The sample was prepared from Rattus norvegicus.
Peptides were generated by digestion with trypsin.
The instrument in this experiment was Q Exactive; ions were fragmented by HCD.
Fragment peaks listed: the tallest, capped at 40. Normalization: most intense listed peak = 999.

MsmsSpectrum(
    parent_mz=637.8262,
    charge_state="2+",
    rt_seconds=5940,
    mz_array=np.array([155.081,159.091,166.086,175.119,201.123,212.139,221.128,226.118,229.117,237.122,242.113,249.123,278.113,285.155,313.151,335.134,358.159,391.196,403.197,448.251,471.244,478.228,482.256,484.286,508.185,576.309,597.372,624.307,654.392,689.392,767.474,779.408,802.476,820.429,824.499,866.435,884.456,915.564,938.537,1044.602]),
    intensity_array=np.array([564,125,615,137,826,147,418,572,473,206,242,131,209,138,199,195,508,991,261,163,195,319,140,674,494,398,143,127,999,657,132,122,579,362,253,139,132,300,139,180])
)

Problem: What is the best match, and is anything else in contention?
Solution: TFGPPPSLSPGAF
Certainty: firm

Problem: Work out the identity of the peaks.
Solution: 166.086 (y1) | 221.128 (a2) | 226.118 (int. PGA) | 237.122 (y2) | 242.113 (int. SPG) | 249.123 (b2) | 313.151 (int. SPGA) | 391.196 (y4) | 403.197 (b4) | 478.228 (y5) | 482.256 (int. PPSLS) | 779.408 (b8-H2O) | 866.435 (b9-H2O) | 884.456 (b9)

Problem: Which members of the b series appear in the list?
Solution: b2, b4 and b9.

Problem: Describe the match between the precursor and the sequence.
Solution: m/z calculated: 637.8244. Resulting error: +2.8 ppm.

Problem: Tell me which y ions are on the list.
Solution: y1, y2, y4 and y5.